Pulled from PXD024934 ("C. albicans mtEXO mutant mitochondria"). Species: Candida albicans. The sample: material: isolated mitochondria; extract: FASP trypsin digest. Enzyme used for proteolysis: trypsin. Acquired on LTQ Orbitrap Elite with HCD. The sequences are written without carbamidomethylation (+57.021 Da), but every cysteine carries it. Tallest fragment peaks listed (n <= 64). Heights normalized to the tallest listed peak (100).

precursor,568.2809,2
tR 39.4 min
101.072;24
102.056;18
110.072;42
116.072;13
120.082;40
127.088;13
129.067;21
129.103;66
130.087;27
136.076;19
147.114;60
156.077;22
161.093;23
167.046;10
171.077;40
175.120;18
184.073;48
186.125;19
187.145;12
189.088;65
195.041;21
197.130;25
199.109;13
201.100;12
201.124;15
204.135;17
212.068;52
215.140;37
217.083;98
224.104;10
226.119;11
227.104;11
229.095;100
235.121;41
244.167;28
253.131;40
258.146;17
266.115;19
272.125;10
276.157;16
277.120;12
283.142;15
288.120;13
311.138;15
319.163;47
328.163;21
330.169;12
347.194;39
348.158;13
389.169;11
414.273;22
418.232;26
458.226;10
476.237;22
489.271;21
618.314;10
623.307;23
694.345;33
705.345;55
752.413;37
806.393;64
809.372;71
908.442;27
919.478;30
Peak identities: y1 (147.114), y3 (319.163), y4 (418.232), y5 (489.271), y6 (618.314), y7 (705.345), y8 (806.393), y9 (919.478), b2 (217.083), b3 (330.169), y1-H2O (129.103), y1-NH3 (130.087), a2 (189.088), int. VGD (272.125), int. SEA (288.120), int. TSEA (389.169), E immonium (102.056)
Call: TDLTSEAVGDK
Estimated confidence: very strong, 99%
Other contenders: none in contention
Modifications: none
Bond coverage: 8 of 10
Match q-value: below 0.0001
Protein's organism: Candida albicans
Measured neutral mass: 1134.547 Da
Residues the ladder does not order: T1-D2, G9-D10
Another precursor seems to contribute: NNVDAFEAEK/2 at m/z 568.77, with b2 (229.095), y2 (276.157), b3 (328.163), y3 (347.194), y4 (476.237), y5 (623.307), y6 (694.345), y7 (809.372), y8 (908.442)